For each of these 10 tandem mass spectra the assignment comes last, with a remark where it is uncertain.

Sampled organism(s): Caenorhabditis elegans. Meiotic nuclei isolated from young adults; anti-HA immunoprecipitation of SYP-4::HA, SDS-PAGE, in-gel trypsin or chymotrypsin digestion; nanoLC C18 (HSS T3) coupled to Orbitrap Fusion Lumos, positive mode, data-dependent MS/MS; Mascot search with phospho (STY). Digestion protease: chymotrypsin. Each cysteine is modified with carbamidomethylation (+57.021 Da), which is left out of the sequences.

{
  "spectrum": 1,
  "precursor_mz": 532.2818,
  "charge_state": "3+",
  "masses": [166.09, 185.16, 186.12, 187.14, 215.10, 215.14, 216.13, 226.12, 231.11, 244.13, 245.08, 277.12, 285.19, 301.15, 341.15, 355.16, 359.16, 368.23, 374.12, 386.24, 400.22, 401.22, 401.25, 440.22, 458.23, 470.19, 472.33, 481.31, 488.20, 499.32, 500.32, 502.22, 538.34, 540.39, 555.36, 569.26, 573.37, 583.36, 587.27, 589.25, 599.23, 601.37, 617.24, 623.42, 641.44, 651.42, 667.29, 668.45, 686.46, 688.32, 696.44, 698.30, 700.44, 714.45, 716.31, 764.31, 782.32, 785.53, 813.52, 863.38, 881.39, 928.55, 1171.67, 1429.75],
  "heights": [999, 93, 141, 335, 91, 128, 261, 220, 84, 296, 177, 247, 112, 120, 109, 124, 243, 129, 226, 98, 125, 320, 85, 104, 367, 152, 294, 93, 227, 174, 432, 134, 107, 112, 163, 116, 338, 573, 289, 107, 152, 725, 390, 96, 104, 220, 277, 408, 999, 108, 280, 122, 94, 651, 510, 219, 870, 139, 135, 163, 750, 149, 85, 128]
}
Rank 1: SKKGVTIVDKDEEF
Confidence: high, 99%
Competing matches: n/a
Modified residues: none
From protein: Acetyl-CoA acetyltransferase homolog, mitochondrial (kat-1, Q22100)
Position in protein: 224-237
Measured neutral mass: 1593.824 Da
Assignments: 166.09 is y_1, 667.29 is y_5, 782.32 is y_6, 881.39 is y_7, 216.13 is b_2, 401.25 is b_4, 500.32 is b_5, 601.37 is b_6, 714.45 is b_7, 813.52 is b_8, 928.55 is b_9, 1171.67 is b_11, 1429.75 is b_13, 277.12 is y_2-H2O, 764.31 is y_6-H2O, 863.38 is y_7-H2O, 583.36 is b_6-H2O, 696.44 is b_7-H2O, 472.33 is a_5, 573.37 is a_6, 686.46 is a_7, 785.53 is a_8, 186.12 is KG internal, 187.14 is TI-CO internal, 215.10 is VD internal, 215.14 is TI internal, 244.13 is DK internal, 245.08 is DE internal, 285.19 is KGV internal, 359.16 is DKD internal, 374.12 is DEE internal, 386.24 is KGVT internal, 458.23 is VDKD internal, 488.20 is DKDE internal, 502.22 is KDEE internal

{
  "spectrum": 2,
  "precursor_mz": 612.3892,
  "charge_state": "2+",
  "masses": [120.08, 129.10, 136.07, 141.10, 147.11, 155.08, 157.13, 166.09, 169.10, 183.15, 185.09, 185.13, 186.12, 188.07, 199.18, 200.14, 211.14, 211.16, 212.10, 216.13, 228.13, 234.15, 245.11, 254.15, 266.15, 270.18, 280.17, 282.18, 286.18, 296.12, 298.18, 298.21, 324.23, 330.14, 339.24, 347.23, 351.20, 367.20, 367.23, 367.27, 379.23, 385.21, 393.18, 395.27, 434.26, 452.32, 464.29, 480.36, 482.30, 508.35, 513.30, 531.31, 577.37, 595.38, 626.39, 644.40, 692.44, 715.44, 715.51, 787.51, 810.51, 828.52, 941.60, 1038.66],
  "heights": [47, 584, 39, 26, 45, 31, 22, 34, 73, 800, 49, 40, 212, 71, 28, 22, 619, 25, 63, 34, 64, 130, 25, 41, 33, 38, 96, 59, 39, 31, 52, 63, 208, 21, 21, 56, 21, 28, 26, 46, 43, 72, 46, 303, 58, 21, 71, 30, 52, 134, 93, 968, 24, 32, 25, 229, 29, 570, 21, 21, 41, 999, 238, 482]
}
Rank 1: GKPIIALPSISK
Confidence: high, 99%
Competing matches: n/a
Modified residues: none
From protein: Acetyl-CoA hydrolase (acer-1, Q18599)
Position in protein: 386-397
Measured neutral mass: 1222.764 Da
Assignments: 147.11 is y_1, 234.15 is y_2, 347.23 is y_3, 434.26 is y_4, 531.31 is y_5, 644.40 is y_6, 715.44 is y_7, 828.52 is y_8, 941.60 is y_9, 1038.66 is y_10, 186.12 is b_2, 129.10 is y_1-H2O, 216.13 is y_2-H2O, 513.30 is y_5-H2O, 626.39 is y_6-H2O, 810.51 is y_8-H2O, 169.10 is b_2-NH3, 266.15 is b_3-NH3, 379.23 is b_4-NH3, 282.18 is b_6-NH3(2+), 157.13 is IA-CO internal, 183.15 is PI-CO internal, 185.09 is PS internal, 185.13 is IA internal, 211.14 is PI internal, 280.17 is LPS-H2O internal, 298.18 is LPS internal, 298.21 is IIA internal, 324.23 is PII internal, 339.24 is KPI internal, 385.21 is PSIS internal, 395.27 is PIIA internal, 452.32 is KPII internal, 508.35 is PIIAL internal

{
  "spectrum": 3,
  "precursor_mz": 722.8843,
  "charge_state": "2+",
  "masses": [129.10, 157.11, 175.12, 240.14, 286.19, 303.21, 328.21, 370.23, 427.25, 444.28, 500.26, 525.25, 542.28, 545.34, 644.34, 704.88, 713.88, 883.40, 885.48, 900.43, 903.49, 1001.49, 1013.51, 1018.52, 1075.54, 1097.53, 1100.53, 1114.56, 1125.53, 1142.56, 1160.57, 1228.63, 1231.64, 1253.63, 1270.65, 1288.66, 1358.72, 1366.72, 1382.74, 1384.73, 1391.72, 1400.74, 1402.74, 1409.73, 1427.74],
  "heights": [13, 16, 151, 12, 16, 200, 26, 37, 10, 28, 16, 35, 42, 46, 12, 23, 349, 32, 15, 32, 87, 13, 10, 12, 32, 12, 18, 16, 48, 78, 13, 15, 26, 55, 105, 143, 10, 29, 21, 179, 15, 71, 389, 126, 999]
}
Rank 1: RGRGDQTEIEKR
Confidence: high, 99%
Competing matches: n/a
Modified residues: none
Measured neutral mass: 1443.754 Da
Assignments: 175.12 is y_1, 303.21 is y_2, 545.34 is y_4, 903.49 is y_7, 1018.52 is y_8, 1075.54 is y_9, 1231.64 is y_10, 1288.66 is y_11, 370.23 is b_3, 427.25 is b_4, 542.28 is b_5, 900.43 is b_8, 1013.51 is b_9, 1142.56 is b_10, 1270.65 is b_11, 157.11 is y_1-H2O, 286.19 is y_2-NH3, 885.48 is y_7-H2O, 1001.49 is y_8-NH3, 525.25 is b_5-NH3, 883.40 is b_8-NH3, 1125.53 is b_10-NH3, 1253.63 is b_11-NH3, 1114.56 is a_10, 713.88 is precursor-H2O(2+)

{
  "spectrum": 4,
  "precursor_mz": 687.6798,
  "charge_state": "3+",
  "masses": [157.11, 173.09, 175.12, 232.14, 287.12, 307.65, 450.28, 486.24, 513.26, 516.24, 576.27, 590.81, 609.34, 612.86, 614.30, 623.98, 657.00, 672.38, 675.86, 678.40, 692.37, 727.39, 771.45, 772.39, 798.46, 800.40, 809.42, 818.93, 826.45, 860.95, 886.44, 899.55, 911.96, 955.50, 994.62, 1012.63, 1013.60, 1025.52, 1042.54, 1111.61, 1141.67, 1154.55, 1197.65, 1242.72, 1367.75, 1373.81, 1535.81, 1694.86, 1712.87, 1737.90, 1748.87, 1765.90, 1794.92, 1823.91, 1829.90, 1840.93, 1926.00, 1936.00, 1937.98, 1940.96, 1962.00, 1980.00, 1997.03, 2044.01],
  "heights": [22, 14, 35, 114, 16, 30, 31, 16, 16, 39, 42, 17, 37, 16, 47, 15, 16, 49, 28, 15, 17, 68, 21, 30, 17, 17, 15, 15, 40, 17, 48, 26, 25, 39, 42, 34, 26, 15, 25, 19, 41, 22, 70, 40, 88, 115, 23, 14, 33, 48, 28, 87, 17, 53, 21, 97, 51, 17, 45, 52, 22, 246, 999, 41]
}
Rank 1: RQSNQLVERNM(+15.99)INTEGR
Confidence: fairly high, 90%
Competing matches: n/a
Modified residues: oxidation on M11
From protein: Synaptonemal complex protein 4 (syp-4, Q9N5K3)
Position in protein: 25-41
Measured neutral mass: 2060.018 Da
Assignments: 175.12 is y_1, 232.14 is y_2, 576.27 is y_5, 486.24 is b_4, 614.30 is b_5, 307.65 is b_5(2+), 727.39 is b_6, 826.45 is b_7, 955.50 is b_8, 1111.61 is b_9, 800.40 is b_13(2+), 1829.90 is b_15, 157.11 is y_1-H2O, 772.39 is y_7-CH4SO, 886.44 is y_8-CH4SO, 1042.54 is y_9-CH4SO, 1712.87 is y_15-CH4SO, 1840.93 is y_16-CH4SO, 809.42 is b_7-NH3, 1535.81 is b_13-CH4SO, 1765.90 is b_15-CH4SO, 798.46 is a_7

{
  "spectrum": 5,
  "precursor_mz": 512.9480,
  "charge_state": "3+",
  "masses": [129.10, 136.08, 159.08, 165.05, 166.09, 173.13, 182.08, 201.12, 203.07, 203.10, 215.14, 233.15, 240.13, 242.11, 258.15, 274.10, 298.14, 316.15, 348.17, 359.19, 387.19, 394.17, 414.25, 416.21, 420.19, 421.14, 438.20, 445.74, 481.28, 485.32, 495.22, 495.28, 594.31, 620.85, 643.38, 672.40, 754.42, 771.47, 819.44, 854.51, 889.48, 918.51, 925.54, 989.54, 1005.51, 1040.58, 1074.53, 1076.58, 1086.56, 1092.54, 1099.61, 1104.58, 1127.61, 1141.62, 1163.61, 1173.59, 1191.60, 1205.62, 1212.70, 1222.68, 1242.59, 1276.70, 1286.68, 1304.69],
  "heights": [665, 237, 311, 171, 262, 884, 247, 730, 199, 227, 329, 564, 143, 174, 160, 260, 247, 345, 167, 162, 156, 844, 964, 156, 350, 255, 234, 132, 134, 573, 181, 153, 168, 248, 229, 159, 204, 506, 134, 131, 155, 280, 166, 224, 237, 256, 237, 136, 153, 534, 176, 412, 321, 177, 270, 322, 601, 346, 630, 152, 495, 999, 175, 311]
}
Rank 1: ISDAM(+15.99)KKVGTTGVIT
Confidence: fairly high, 90%
Competing matches: n/a
Modified residues: oxidation on M5
From protein: Chaperonin homolog Hsp-60, mitochondrial (hsp-60, P50140)
Position in protein: 177-191
Measured neutral mass: 1535.822 Da
Assignments: 233.15 is y_2, 201.12 is b_2, 316.15 is b_3, 387.19 is b_4, 889.48 is b_8, 1205.62 is b_12, 1304.69 is b_13, 215.14 is y_2-H2O, 298.14 is b_3-H2O, 1141.62 is b_12-CH4SO, 594.31 is b_12-H2O(2+), 1286.68 is b_13-H2O, 173.13 is a_2, 359.19 is a_4, 1276.70 is a_13, 240.13 is VGT-H2O internal, 258.15 is VGT internal, 274.10 is SDA internal, 421.14 is SDAM(+15.99) internal

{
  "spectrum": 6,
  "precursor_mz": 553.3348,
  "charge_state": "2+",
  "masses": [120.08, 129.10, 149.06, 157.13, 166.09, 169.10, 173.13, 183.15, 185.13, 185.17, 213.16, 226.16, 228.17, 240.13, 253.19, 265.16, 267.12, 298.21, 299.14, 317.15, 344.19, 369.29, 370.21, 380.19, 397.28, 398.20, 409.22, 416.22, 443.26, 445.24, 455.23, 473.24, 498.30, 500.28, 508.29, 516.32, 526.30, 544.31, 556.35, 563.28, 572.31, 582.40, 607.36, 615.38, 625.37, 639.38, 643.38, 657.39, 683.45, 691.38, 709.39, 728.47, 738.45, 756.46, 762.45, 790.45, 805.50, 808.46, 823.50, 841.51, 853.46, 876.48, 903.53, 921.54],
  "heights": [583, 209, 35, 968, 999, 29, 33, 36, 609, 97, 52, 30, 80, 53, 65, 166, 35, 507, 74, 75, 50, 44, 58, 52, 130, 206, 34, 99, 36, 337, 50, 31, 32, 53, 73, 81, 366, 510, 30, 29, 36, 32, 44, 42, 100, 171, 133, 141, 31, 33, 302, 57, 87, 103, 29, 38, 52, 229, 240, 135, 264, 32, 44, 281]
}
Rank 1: AIIVKGTGTVF
Confidence: high, 99%
Competing matches: n/a
Modified residues: none
From protein: Probable methylcrotonoyl-CoA carboxylase beta chain, mitochondrial (mccc-2, P34385)
Position in protein: 275-285
Measured neutral mass: 1104.655 Da
Assignments: 166.09 is y_1, 265.16 is y_2, 709.39 is y_7, 808.46 is y_8, 921.54 is y_9, 185.13 is b_2, 298.21 is b_3, 397.28 is b_4, 582.40 is b_6, 683.45 is b_7, 841.51 is b_9, 563.28 is y_6-H2O, 691.38 is y_7-H2O, 790.45 is y_8-H2O, 903.53 is y_9-H2O, 823.50 is b_9-H2O, 157.13 is a_2, 369.29 is a_4, 185.17 is IV-CO internal, 213.16 is IV internal, 228.17 is VK internal, 317.15 is GTGT internal, 344.19 is KGTG internal, 120.08 is immonium F

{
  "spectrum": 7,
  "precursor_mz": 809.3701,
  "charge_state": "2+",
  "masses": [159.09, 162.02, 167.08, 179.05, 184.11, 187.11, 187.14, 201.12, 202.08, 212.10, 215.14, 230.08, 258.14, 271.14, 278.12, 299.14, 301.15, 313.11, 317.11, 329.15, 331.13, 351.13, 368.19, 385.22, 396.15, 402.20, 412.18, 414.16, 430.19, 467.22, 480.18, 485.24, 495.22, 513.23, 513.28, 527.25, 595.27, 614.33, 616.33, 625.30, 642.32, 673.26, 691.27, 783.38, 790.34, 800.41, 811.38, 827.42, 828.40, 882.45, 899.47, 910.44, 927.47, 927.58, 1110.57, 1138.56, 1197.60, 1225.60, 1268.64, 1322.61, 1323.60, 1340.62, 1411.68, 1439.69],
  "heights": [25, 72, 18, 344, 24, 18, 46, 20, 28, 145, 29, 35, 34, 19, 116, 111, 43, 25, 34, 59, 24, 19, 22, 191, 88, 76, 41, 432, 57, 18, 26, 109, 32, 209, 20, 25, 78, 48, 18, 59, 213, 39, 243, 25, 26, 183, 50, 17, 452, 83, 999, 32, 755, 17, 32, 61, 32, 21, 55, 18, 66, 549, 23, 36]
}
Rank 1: RLDQEWVPNSDVC
Confidence: high, 99%
Competing matches: n/a
Modified residues: only the fixed ones
From protein: Branched-chain-amino-acid aminotransferase, cytosolic (bcat-1, P54688)
Position in protein: 169-181
Measured neutral mass: 1616.726 Da
Assignments: 179.05 is y_1, 278.12 is y_2, 480.18 is y_4, 691.27 is y_6, 790.34 is y_7, 385.22 is b_3, 513.28 is b_4, 642.32 is b_5, 828.40 is b_6, 927.47 is b_7, 1138.56 is b_9, 1225.60 is b_10, 1340.62 is b_11, 1439.69 is b_12, 673.26 is y_6-H2O, 368.19 is b_3-NH3, 625.30 is b_5-NH3, 811.38 is b_6-NH3, 910.44 is b_7-NH3, 1322.61 is b_11-H2O, 1323.60 is b_11-NH3, 614.33 is a_5, 800.41 is a_6, 899.47 is a_7, 1110.57 is a_9, 1197.60 is a_10, 184.11 is PN-CO internal, 202.08 is NS internal, 212.10 is PN internal, 299.14 is PNS internal, 317.11 is NSD internal, 414.16 is PNSD internal, 513.23 is PNSDV internal, 159.09 is immonium W

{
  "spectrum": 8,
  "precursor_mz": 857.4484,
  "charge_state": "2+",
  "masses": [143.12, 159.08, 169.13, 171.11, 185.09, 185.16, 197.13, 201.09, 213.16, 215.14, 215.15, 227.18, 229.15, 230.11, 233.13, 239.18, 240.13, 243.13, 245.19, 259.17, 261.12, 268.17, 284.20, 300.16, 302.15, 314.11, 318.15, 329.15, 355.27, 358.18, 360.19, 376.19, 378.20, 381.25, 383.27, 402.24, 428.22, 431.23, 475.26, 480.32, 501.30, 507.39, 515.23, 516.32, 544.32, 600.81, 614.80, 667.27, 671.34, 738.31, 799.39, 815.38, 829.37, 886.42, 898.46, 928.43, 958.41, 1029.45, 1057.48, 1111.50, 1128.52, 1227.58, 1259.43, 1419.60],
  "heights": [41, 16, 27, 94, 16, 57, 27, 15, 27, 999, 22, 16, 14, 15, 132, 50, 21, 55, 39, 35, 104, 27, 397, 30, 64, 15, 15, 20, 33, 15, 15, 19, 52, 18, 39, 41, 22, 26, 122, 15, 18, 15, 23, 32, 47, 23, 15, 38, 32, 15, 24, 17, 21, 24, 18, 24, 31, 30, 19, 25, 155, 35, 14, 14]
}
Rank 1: VAEQKDQVDDVIELL
Confidence: fairly high, 90%
Competing matches: n/a
Modified residues: none
From protein: Ig-like domain-containing protein (mrps-27, G5ECC9)
Position in protein: 78-92
Measured neutral mass: 1712.882 Da
Assignments: 245.19 is y_2, 171.11 is b_2, 300.16 is b_3, 428.22 is b_4, 671.34 is b_6, 799.39 is b_7, 898.46 is b_8, 1128.52 is b_10, 1227.58 is b_11, 227.18 is y_2-H2O, 1111.50 is b_10-NH3, 143.12 is a_2

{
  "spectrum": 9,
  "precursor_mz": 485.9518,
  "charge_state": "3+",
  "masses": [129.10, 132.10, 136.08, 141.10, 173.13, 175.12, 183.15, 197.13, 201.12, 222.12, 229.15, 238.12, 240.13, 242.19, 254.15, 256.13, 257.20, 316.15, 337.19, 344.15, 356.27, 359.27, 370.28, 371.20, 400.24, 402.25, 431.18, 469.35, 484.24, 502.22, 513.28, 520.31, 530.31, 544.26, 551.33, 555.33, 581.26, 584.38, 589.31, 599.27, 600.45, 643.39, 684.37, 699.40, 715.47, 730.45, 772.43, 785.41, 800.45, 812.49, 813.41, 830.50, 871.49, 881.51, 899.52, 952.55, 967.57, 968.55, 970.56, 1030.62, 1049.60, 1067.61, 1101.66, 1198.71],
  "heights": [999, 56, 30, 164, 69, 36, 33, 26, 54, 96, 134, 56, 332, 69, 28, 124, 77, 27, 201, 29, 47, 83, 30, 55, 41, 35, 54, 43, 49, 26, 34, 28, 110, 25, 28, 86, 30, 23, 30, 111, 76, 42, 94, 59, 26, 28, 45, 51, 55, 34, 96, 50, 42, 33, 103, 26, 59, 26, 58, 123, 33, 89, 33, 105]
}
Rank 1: EKPASLDDIKKVI
Confidence: high, 99%
Competing matches: n/a
Modified residues: none
Measured neutral mass: 1454.834 Da
Assignments: 132.10 is y_1, 359.27 is y_3, 600.45 is y_5, 715.47 is y_6, 830.50 is y_7, 1030.62 is y_9, 1101.66 is y_10, 551.33 is y_10(2+), 1198.71 is y_11, 400.24 is y_11(3+), 469.35 is y_4-H2O, 812.49 is y_7-H2O, 240.13 is b_2-H2O, 337.19 is b_3-H2O, 238.12 is PAS-H2O internal, 256.13 is PAS internal, 316.15 is SLD internal, 344.15 is LDD internal, 356.27 is KKV internal, 370.28 is IKK internal, 431.18 is SLDD internal, 484.24 is PASLD internal, 599.27 is PASLDD internal

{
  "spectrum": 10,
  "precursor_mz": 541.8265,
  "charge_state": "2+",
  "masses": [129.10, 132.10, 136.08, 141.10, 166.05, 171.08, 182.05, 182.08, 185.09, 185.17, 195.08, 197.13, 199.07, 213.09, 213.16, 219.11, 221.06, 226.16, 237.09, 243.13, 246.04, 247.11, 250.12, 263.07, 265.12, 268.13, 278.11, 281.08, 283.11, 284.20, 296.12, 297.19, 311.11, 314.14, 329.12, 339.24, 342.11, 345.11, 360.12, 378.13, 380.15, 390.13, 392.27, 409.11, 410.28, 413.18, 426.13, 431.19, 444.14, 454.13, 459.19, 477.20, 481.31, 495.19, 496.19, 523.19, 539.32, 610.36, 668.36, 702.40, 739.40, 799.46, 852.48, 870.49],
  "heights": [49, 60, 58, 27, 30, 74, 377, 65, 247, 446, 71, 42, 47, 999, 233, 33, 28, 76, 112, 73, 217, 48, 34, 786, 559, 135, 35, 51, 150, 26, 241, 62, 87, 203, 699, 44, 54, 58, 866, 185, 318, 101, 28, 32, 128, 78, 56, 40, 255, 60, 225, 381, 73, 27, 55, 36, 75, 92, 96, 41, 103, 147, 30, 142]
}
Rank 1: VIAPKLAEEL
Confidence: low, 60%
Competing matches: n/a
Measured neutral mass: 1081.638 Da
Assignments: 132.10 is y_1, 702.40 is y_6, 799.46 is y_7, 870.49 is y_8, 213.16 is b_2, 284.20 is b_3, 243.13 is y_2-H2O, 852.48 is y_8-H2O, 185.17 is a_2